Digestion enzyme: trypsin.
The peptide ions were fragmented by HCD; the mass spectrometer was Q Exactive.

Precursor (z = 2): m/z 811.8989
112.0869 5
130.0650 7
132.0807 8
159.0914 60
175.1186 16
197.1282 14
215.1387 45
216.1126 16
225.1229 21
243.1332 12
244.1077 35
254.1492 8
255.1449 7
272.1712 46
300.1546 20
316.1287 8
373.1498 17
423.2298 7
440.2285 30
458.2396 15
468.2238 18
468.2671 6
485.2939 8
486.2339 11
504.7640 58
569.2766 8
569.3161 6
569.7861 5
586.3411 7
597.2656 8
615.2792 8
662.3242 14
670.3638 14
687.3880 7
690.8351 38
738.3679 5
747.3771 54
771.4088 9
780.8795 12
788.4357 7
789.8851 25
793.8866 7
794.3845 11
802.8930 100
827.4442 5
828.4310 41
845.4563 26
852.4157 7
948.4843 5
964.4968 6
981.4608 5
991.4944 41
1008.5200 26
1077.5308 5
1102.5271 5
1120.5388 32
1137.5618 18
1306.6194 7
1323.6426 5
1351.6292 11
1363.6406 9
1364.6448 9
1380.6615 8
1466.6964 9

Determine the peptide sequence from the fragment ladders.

The precursor's neutral mass is 1621.783 Da, given m/z 811.8989 and charge 2+.

y series, reading in from the C-terminus, initial value water plus a proton (19.018):
y1 175.1186: +156.1008 = R
y2 272.1712: +97.0526 = P
y4 485.2939: +213.1227 = a gap, perhaps G + R, or N + V
y5 586.3411: +101.0472 = T
y6 687.3880: +101.0469 = T
y7 788.4357: +101.0477 = T
y8 845.4563: +57.0206 = G
y9 1008.5200: +163.0637 = Y
y10 1137.5618: +129.0418 = E
y11 1323.6426: +186.0808 = W
y12 1380.6615: +57.0189 = G
Subtract the last y ion from the whole peptide (MH+): 242.13 = a gap, perhaps E + L/I, or K + N

The b ions, taken from the N-terminus, build up from a proton (1.007):
b2 243.1332: +242.1259 = a gap, perhaps E + L/I, or K + N
b3 300.1546: +57.0214 = G
b4 486.2339: +186.0793 = W
b5 615.2792: +129.0453 = E
b ion 1351.6292: +736.3500 = a gap, left open
Subtracting water and the last b ion from MH+: 253.15 = a gap, perhaps P + R

Together the steps give <242.1259>GWEYGTTT<213.1227>PR, with each open stretch written as its mass.

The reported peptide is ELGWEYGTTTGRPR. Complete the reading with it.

Gap 242.1259 -> EL (242.127)
Gap 213.1227 -> GR (213.123)
Its calculated mass is 1621.785 Da, and the precursor gives 1621.783.

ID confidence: secure
Labelled peaks: 175.1186: y1 +R, 272.1712: y2 +P, 485.2939: y4 +GR, 586.3411: y5 +T, 687.3880: y6 +T, 788.4357: y7 +T, 845.4563: y8 +G, 423.2298: y8++, 1008.5200: y9 +Y, 504.7640: y9++, 1137.5618: y10 +E, 1323.6426: y11 +W, 662.3242: y11++, 1380.6615: y12 +G, 690.8351: y12++, 747.3771: y13++ +L, 243.1332: b2 +EL, 300.1546: b3 +G, 486.2339: b4 +W, 615.2792: b5 +E, 1351.6292: b12, 255.1449: y2-NH3, 468.2671: y4-NH3, 569.3161: y5-NH3, 670.3638: y6-NH3, 771.4088: y7-NH3, 827.4442: y8-H2O, 828.4310: y8-NH3, 991.4944: y9-NH3, 1120.5388: y10-NH3, 1306.6194: y11-NH3, 1363.6406: y12-NH3, 738.3679: y13-H2O++, 225.1229: b2-H2O, 468.2238: b4-H2O, 597.2656: b5-H2O, 215.1387: a2, 458.2396: a4, 802.8930: precursor-H2O++, 216.1126: internal GW-CO, 244.1077: internal GW, 316.1287: internal WE, 373.1498: internal GWE, 112.0869: imm(R-NH3), 159.0914: imm(W), 1364.6448: y12-NH3 isotope